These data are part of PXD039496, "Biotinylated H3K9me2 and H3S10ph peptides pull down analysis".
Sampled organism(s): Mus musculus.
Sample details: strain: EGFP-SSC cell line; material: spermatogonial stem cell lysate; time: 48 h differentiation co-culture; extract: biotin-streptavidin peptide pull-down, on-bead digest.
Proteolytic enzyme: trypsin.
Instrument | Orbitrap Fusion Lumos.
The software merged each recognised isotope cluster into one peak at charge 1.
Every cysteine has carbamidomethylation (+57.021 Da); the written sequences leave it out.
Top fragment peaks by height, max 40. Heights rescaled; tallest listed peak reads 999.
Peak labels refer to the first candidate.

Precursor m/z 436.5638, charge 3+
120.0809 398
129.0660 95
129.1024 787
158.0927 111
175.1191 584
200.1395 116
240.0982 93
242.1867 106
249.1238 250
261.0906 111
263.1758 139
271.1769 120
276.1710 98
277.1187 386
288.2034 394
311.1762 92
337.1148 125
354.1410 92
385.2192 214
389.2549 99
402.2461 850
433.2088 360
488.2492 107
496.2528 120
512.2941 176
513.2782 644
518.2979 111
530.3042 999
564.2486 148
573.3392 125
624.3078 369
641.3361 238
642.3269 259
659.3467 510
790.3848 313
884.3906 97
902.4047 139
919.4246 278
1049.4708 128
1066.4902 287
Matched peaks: y1 (175.12), y2 (288.20), y3 (402.25), y4 (530.30), y5 (659.35), y6 (790.38), y7 (919.42), y8 (1066.49), b2 (242.19), b3 (389.25), b4 (518.30), y1-NH3 (158.09), y2-NH3 (271.18), y3-NH3 (385.22), y4-H2O (512.29), y4-NH3 (513.28), y5-H2O (641.34), y5-NH3 (642.33), y7-NH3 (902.40), y8-NH3 (1049.47), int(FE-CO) (249.12), int(EM) (261.09), int(KF) (276.17), int(FE) (277.12), imm. F (120.08)
Assignment: IKFEMEQNLR - firm
Modifications: none
Molecular formula: C57H94N16O17S
Error: -0.6 ppm
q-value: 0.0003
Protein match: Keratin, type I cytoskeletal 9 (KRT9, P35527)
Location: 241-250
Residues whose order the peaks leave open: I1-K2